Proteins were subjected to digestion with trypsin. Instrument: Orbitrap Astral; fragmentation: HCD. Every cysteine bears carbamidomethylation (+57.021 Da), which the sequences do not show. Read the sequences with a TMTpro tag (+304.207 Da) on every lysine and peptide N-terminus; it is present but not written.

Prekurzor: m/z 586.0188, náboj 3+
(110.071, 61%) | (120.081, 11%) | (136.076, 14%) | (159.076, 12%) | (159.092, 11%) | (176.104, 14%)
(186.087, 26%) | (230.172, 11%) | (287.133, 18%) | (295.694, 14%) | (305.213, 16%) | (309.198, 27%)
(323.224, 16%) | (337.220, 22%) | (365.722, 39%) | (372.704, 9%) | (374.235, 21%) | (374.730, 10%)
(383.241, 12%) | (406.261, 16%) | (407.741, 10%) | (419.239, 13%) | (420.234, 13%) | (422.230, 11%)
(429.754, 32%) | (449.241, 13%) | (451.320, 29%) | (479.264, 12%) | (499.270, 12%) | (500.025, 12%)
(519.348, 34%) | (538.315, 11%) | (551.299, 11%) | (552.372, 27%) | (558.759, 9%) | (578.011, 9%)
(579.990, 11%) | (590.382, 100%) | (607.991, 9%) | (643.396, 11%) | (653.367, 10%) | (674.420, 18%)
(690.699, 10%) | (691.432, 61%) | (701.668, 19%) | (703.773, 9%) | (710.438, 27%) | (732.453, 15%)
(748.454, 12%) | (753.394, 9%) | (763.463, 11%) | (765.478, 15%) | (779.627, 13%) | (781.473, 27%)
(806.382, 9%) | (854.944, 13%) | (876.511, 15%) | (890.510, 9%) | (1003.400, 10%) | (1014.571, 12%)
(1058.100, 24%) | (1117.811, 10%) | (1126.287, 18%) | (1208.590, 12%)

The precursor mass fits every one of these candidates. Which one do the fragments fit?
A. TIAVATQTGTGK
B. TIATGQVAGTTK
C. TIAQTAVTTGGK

Candidate B: TIATGQVAGTTK. Compare the matched b and y ions: 4 for A, 10 for B and 5 for C.

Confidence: 0.99
Fragment matches: int. TGQ 287.133 | cleaved tag 305.213 | b1 406.261 | y1 451.320 | b2 519.348 | y2 552.372 | b3 590.382 | b4 691.432 | y4 710.438 | b5 748.454 | y5-H2O 763.463 | y5 781.473 | b6 876.511